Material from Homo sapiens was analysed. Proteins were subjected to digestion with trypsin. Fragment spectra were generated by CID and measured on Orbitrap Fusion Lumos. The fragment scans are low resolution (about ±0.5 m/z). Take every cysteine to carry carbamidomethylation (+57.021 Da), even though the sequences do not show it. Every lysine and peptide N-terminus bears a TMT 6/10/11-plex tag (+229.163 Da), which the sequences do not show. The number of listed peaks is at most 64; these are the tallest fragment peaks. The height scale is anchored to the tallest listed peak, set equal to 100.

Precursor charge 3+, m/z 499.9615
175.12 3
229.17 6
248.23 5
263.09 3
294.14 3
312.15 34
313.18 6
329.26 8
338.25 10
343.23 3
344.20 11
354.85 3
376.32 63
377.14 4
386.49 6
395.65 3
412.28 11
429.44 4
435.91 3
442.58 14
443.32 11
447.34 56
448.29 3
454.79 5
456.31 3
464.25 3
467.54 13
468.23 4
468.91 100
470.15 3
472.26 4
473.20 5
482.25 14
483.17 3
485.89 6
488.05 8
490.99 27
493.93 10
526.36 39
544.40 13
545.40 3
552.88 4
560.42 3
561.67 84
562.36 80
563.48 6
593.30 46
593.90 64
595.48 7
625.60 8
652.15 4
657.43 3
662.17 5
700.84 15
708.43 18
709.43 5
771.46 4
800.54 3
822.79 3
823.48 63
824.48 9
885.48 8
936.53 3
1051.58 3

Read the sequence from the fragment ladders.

Precursor at m/z 499.9615 and 3+, hence neutral mass 1496.863 Da.

y series, reading in from the C-terminus, initial value water plus a proton (19.018):
y1 376.32: +357.30 = K(+229.16)
y2 447.34: +71.02 = A
y3 562.36: +115.02 = D
Taking the last y ion from MH+ leaves 935.51 = residues not identified by this step

b series, N-terminal residue first, counted from a proton (1.007):
b1 343.23: +342.22 = L/I with the terminal +229.16
b ion 708.43: +365.20 = residues not identified by this step
b ion 823.48: +115.05 = D
b ion 936.53: +113.05 = L/I
b ion 1051.58: +115.05 = D
MH+ - H2O - last b ion: 428.28 = perhaps A + K(+229.16) (order unknown)

Combined: L[365.20]DLDAK. These steps give only the mass of each gap. Leu and Ile weigh the same, so both are written L.

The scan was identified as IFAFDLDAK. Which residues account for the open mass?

365.20: FAF, 365.174 by calculation
Total: 1496.864 Da calculated, 1496.863 Da from the precursor.

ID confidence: 99%
Assigned peaks: y4^2 338.25, b1 343.23, b4^2 354.85, y1 376.32, y1+i 377.14, b5^2 412.28, y2 447.34, y2+i 448.29, b6^2 468.91, p-H2O^3 493.93, b7^2 526.36, y3-H2O 544.40, b8^2 561.67, y3 562.36, y3+i 563.48, y4-H2O 657.43, b4 708.43, b4+i 709.43, b5 823.48, b5+i 824.48, b6 936.53, b7 1051.58